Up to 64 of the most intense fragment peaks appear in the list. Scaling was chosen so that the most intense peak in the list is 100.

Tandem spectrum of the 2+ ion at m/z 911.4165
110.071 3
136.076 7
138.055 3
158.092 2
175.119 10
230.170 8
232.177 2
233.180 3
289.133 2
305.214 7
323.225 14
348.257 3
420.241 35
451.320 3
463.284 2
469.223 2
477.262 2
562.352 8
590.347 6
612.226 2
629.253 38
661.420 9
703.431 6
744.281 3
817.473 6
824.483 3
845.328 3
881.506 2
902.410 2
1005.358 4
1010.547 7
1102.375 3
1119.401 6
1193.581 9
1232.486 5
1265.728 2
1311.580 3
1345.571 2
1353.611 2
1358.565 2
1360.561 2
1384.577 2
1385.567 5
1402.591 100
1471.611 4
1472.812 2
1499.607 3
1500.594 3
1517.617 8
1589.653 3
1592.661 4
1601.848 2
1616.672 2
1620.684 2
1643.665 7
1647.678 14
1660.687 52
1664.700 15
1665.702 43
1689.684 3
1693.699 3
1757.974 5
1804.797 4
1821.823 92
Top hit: [TMTpro]-N[Deamidated]GLLNC[Carbamidomethyl]TDC[Carbamidomethyl]YMR - secure, 99%
Modifications: a TMTpro tag on the N-terminus, deamidation on N1, carbamidomethylation on C6 and carbamidomethylation on C9
Elemental formula: C68[13C]7H121N19[15N]2O25S3
Monoisotopic mass: 1820.8180 Da
Precursor error: +0.2 ppm
Share of listed intensity explained: 60%
Cleavages seen: 10 of 11
Protein: LIM and calponin homology domains 1 (Limch1, A0A8I5XVC5)
Location: 1540-1551
Protein's organism: Rattus norvegicus
Measured neutral mass: 1820.818 Da
Stretches of unproven order: Y10-M11
Explained peaks: 1402.59 [y11]; 1821.82 [precursor]; 629.25 [y4]; 420.24 [b1]; 175.12 [y1]; 1193.58 [b8]; 562.35 [a3]; 136.08 [Imm-Y]; 305.21 [whole tag]; 703.43 [b4]; 1119.40 [y8]; 590.35 [b3]; 817.47 [b5]; 1385.57 [y11-NH3]; 1232.49 [y9]; 1005.36 [y7]; 1102.38 [y8-NH3]; 744.28 [y5]; 845.33 [y6]; 289.13 [y2-NH3]; 477.26 [b2]; 1345.57 [y10]; 612.23 [y4-NH3]; 902.41 [precursor-H2O(2+)]; 469.22 [y3]; 158.09 [y1-NH3]; 1353.61 [b9]; 1384.58 [y11-H2O]

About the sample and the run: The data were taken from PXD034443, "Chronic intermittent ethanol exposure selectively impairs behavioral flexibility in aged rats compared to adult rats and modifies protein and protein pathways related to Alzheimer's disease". The specimen is from Rattus norvegicus. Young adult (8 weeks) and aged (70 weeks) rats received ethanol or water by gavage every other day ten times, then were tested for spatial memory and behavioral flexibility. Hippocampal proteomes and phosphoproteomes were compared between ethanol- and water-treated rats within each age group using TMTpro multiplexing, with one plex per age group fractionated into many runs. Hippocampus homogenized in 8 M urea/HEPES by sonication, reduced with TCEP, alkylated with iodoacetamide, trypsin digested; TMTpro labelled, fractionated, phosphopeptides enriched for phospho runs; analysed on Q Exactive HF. Sample details: material: hippocampus; time: young adult (8 weeks old at start); tmt mix: ethanol gavage and water gavage rats; fraction: 20. The proteins were cleaved with trypsin. Acquired on Q Exactive HF.